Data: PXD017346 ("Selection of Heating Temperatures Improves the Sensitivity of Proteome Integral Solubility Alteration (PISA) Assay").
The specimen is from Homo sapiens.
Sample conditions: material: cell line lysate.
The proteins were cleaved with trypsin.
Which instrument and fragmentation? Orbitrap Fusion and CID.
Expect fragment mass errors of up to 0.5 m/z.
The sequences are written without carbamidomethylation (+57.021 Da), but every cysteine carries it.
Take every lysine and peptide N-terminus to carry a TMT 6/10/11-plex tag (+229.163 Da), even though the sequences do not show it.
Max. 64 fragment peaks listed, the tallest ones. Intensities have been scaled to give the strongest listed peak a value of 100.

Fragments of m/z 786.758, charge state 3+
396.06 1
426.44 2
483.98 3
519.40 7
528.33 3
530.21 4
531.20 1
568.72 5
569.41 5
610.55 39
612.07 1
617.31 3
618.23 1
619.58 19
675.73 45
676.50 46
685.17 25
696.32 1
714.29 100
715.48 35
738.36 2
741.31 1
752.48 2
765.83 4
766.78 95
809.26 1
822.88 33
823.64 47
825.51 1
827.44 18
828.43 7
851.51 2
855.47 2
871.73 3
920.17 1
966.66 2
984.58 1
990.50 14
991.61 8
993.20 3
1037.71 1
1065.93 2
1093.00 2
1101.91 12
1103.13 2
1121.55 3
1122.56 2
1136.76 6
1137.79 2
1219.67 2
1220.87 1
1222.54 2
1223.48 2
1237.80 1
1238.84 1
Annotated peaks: 519.40 -> b(8)++ | 528.33 -> b(3) | 530.21 -> y(4) | 531.20 -> y(4) iso1 | 568.72 -> b(9)++ | 610.55 -> b(10)-H2O++ | 617.31 -> y(5) | 618.23 -> y(5) iso1 | 619.58 -> b(10)++ | 685.17 -> b(11)++ | 714.29 -> y(6) | 715.48 -> y(6) iso1 | 766.78 -> b(12)++ | 822.88 -> b(13)++ | 827.44 -> y(7) | 828.43 -> y(7) iso1 | 851.51 -> b(6) | 871.73 -> b(14)++ | 990.50 -> y(8) | 991.61 -> y(8) iso1 | 1121.55 -> y(9) | 1122.56 -> y(9) iso1 | 1136.76 -> b(9) | 1137.79 -> b(9) iso1 | 1222.54 -> y(10) | 1223.48 -> y(10) iso1
Ranked matches: {"GIQPLLDAVTMYLPSPEER": "almost certain, 99%"}
Molecular formula: C103[13C]4H173N24[15N]O32S | Theoretical neutral mass: 2357.2504 Da | Intensity explained: 69% | Cleavages seen: 10 of 18 | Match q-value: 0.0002 | Protein: Ribosome-releasing factor 2, mitochondrial (GFM2, Q969S9) | Location: 337-355 | Taxon: Homo sapiens | Precursor neutral mass: 2357.252 Da